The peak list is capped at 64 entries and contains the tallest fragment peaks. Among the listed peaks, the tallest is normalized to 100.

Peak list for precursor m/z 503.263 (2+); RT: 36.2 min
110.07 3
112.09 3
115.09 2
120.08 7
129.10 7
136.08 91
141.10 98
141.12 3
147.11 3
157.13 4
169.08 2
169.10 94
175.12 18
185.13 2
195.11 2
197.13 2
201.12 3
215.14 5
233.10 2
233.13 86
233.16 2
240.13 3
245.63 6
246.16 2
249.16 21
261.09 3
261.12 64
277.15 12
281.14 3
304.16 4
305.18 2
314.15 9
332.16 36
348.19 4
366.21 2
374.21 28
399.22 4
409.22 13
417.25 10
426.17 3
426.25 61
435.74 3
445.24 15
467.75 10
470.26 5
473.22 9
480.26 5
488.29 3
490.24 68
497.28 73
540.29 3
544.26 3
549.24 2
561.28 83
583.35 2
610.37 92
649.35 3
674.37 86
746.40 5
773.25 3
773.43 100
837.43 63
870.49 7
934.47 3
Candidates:
- APYLAPM(+15.99)AR, 99%
Modifications: oxidation on M7
Calculated monoisotopic mass: 1004.5113 Da
Bond coverage: 7 of 8
Protein: Acetyl-CoA acetyltransferase (bktB, Q1LNN1)
Location: 123-131
Organism: Cupriavidus metallidurans
Neutral mass: 1004.511 Da
Peak assignments: 175.12 [y1]; 246.16 [y2]; 490.24 [y4]; 245.63 [y4++]; 561.28 [y5]; 281.14 [y5++]; 674.37 [y6]; 837.43 [y7]; 467.75 [y8++]; 169.10 [b2]; 332.16 [b3]; 445.24 [b4]; 426.25 [y4-CH4SO]; 473.22 [y4-NH3]; 497.28 [y5-CH4SO]; 544.26 [y5-NH3]; 610.37 [y6-CH4SO]; 773.43 [y7-CH4SO]; 870.49 [y8-CH4SO]; 435.74 [y8-CH4SO++]; 314.15 [b3-H2O]; 141.10 [a2]; 304.16 [a3]; 417.25 [a4]; 157.13 [LA-CO internal]; 185.13 [LA internal]; 233.13 [PY-CO internal]; 249.16 [YL-CO internal]; 261.12 [PY internal]; 277.15 [YL internal]; 348.19 [YLA internal]; 374.21 [PYL internal]; 112.09 [immonium R-NH3]; 136.08 [immonium Y]

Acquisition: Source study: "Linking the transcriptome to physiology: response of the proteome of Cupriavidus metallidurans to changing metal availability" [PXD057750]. Species: Cupriavidus metallidurans CH34. Sample details: medium: Tris-buffered mineral salt medium with sodium gluconate. Enzyme used for proteolysis: trypsin. Spectra from Orbitrap Exploris 480, fragmentation method HCD.